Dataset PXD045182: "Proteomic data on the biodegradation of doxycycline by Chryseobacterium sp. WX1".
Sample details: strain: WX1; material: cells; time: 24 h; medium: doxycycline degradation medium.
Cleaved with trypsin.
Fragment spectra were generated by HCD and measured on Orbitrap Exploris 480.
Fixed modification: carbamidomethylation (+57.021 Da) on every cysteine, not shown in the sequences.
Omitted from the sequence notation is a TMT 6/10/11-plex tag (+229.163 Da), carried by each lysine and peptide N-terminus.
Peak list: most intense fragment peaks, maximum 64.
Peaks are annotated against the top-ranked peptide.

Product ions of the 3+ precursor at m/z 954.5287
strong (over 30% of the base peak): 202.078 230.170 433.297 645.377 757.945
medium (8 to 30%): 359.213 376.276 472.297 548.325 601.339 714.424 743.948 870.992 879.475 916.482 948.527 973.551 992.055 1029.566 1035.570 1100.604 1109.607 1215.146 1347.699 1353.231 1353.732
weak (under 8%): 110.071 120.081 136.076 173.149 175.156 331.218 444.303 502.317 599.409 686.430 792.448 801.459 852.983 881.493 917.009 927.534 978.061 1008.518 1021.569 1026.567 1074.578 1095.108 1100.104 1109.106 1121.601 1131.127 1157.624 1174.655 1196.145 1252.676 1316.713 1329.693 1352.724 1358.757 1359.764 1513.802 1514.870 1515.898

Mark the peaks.
y1 +K at 376.276, y2 +G at 433.297, y3 +N[Deamidated] at 548.325, y4 +P at 645.377, y5 +F at 792.448, y6 +S at 879.475, y7 +E at 1008.518, y8 +I at 1121.601, y10 +PE at 1347.699, y11(2+) +K at 852.983, y12(2+) +G at 881.493, y13(2+) +A at 917.009, y14(2+) +L at 973.551, y16(2+) +SD at 1074.578, y17(2+) +I at 1131.127, b1 +E at 359.213, b2 +I at 472.297, b3 +E at 601.339, b4 +I at 714.424, b5 +S at 801.459, b6 +D at 916.482, b7 +L at 1029.566, b8 +A at 1100.604, b9 +G at 1157.624, b10 +K at 1514.870, b10(2+) at 757.945, b12(2+) +PE at 870.992, b13(2+) +I at 927.534, b14(2+) +E at 992.055, b15(2+) +S at 1035.570, b16(2+) +F at 1109.106, b18(2+) +PN[Deamidated] at 1215.146, y10-H2O at 1329.693, b15-H2O(2+) at 1026.567, b16-H2O(2+) at 1100.104, a1 at 331.218, a2 at 444.303, a4 at 686.430, parent-H2O(3+) at 948.527, internal LAGK at 599.409, immonium F at 120.081, whole tag at 230.170, b16(2+) 13C at 1109.607

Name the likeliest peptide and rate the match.
1) EIEISDLAGKPEIESFPN[Deamidated]GK 99%

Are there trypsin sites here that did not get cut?
None were missed.